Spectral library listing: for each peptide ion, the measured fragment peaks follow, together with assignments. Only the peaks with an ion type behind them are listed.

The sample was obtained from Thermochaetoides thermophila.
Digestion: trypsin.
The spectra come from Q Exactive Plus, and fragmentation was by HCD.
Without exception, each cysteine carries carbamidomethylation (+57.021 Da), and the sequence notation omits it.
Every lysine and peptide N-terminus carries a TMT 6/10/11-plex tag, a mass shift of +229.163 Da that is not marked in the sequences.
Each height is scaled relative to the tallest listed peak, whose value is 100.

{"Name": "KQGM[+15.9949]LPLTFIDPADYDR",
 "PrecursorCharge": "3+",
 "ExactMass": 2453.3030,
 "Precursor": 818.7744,
 "peaks": [
  {"MZ": 120.08, "rel": 4, "ion": "immonium F"},
  {"MZ": 175.12, "rel": 17, "ion": "y1"},
  {"MZ": 230.17, "rel": 8, "ion": "intact tag"},
  {"MZ": 284.12, "rel": 5, "ion": "int(DPA)"},
  {"MZ": 312.19, "rel": 3, "ion": "int(PLT)"},
  {"MZ": 453.21, "rel": 14, "ion": "y3"},
  {"MZ": 460.27, "rel": 14, "ion": "b4^2"},
  {"MZ": 516.82, "rel": 20, "ion": "b5^2"},
  {"MZ": 565.34, "rel": 3, "ion": "b6^2"},
  {"MZ": 621.88, "rel": 9, "ion": "b7^2"},
  {"MZ": 663.40, "rel": 4, "ion": "b8-18^2"},
  {"MZ": 672.41, "rel": 11, "ion": "b8^2"},
  {"MZ": 711.85, "rel": 3, "ion": "y12^2"},
  {"MZ": 736.32, "rel": 100, "ion": "y6"},
  {"MZ": 736.94, "rel": 5, "ion": "b9-18^2"},
  {"MZ": 745.94, "rel": 5, "ion": "b9^2"},
  {"MZ": 797.44, "rel": 53, "ion": "parent-64^3"},
  {"MZ": 851.35, "rel": 11, "ion": "y7"},
  {"MZ": 855.54, "rel": 7, "ion": "b4-64"},
  {"MZ": 860.00, "rel": 21, "ion": "b11^2"},
  {"MZ": 964.43, "rel": 7, "ion": "y8"},
  {"MZ": 968.62, "rel": 9, "ion": "b5-64"},
  {"MZ": 1032.63, "rel": 7, "ion": "b5"},
  {"MZ": 1111.50, "rel": 11, "ion": "y9"},
  {"MZ": 1212.55, "rel": 14, "ion": "y10"},
  {"MZ": 1308.60, "rel": 5, "ion": "y11-17"},
  {"MZ": 1325.64, "rel": 5, "ion": "y11"},
  {"MZ": 1422.68, "rel": 18, "ion": "y12"}
]}
Match confidence: near certain

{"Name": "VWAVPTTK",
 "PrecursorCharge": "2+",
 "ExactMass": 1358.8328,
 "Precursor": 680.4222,
 "peaks": [
  {"MZ": 230.17, "rel": 27, "ion": "intact tag"},
  {"MZ": 258.12, "rel": 2, "ion": "int(WA)"},
  {"MZ": 301.24, "rel": 15, "ion": "a1"},
  {"MZ": 329.24, "rel": 30, "ion": "b1"},
  {"MZ": 338.21, "rel": 1, "ion": "y4^2"},
  {"MZ": 376.27, "rel": 10, "ion": "y1"},
  {"MZ": 477.32, "rel": 6, "ion": "y2"},
  {"MZ": 487.32, "rel": 3, "ion": "a2"},
  {"MZ": 515.32, "rel": 16, "ion": "b2"},
  {"MZ": 558.36, "rel": 5, "ion": "a3"},
  {"MZ": 578.37, "rel": 4, "ion": "y3"},
  {"MZ": 586.35, "rel": 46, "ion": "b3"},
  {"MZ": 657.43, "rel": 8, "ion": "a4"},
  {"MZ": 671.42, "rel": 2, "ion": "parent-18^2"},
  {"MZ": 675.42, "rel": 100, "ion": "y4"},
  {"MZ": 685.42, "rel": 50, "ion": "b4"},
  {"MZ": 774.49, "rel": 15, "ion": "y5"},
  {"MZ": 845.53, "rel": 15, "ion": "y6"},
  {"MZ": 883.52, "rel": 2, "ion": "b6"},
  {"MZ": 1014.59, "rel": 1, "ion": "y7-17"},
  {"MZ": 1031.61, "rel": 27, "ion": "y7"}
]}
Match confidence: near certain